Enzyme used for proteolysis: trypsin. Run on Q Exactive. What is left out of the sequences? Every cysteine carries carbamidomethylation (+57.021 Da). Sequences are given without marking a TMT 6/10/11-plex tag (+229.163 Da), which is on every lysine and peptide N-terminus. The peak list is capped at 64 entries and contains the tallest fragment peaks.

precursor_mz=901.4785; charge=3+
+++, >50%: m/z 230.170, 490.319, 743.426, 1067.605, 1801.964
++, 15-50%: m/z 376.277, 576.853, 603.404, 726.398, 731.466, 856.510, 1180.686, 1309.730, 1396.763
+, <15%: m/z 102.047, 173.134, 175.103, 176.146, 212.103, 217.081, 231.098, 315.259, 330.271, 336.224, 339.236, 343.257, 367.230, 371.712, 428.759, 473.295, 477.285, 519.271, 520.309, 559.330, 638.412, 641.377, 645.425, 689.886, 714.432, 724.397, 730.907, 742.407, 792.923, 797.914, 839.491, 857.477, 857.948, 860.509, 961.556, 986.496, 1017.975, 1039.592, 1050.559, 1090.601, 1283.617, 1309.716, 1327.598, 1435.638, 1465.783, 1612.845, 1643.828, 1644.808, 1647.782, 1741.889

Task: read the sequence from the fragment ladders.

The precursor, m/z 901.4785 with charge state 3+, has neutral mass 2701.414 Da.

y series, C-terminal residue first, counted from water plus a proton (19.018):
y1 376.277: +357.259 = K(+229.16)
y2 490.319: +114.042 = N
y3 603.404: +113.085 = L/I
y4 731.466: +128.062 = Q
y5 860.509: +129.043 = E
y6 961.556: +101.047 = T
y7 1090.601: +129.045 = E
Final y -> MH+: 1611.82 = a gap (residues unknown)

b series read N-terminus first; origin at a proton (1.007):
b1 343.257: +342.250 = L/I with the terminal +229.16
b 743.426: +400.169 = a gap (residues unknown)
b 856.510: +113.084 = L/I
b 1067.605: +211.095 = possibly N + P
b 1180.686: +113.081 = L/I
b 1309.730: +129.044 = E
b 1396.763: +87.033 = S
b 1612.845: +216.082 = possibly D + T, or E + S
b 1741.889: +129.044 = E

That gives L[gap 400.169]L[gap 211.095]LES[gap 216.082]ETEQLNK; these steps do not settle the rest. L is written for L/I.

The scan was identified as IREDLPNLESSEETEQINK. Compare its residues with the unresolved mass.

400.169: RED, 400.171 by calculation
211.095: PN, 211.096 by calculation
216.082: SE, 216.075 by calculation
Peptide mass: 2701.418 Da (calculated).

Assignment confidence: high
Assigned peaks: tag ion = 230.170, b_4+ = 743.426, y_2+ = 490.319, b_7+ = 1067.605, b_9+ = 1309.730, y_3+ = 603.404, y_1+ = 376.277, y_4+ = 731.466, b_8+ = 1180.686, b_10+ = 1396.763, b_4-NH3+ = 726.398, b_5+ = 856.510, b_12+ = 1612.845, b_13+ = 1741.889, y_6+ = 961.556, b_5-NH3+ = 839.491, y_2-NH3+ = 473.295, b_6++ = 477.285, y_5+ = 860.509, y_4-NH3+ = 714.432, a_1+ = 315.259, int. PN = 212.103, b_5++ = 428.759, b_10-H2O++ = 689.886, int. ES = 217.081, b_1+ = 343.257, y_7+ = 1090.601, b_12-H2O++ = 797.914, int. ET = 231.098, b_15++ = 986.496, b_11++ = 742.407, b_11-H2O+ = 1465.783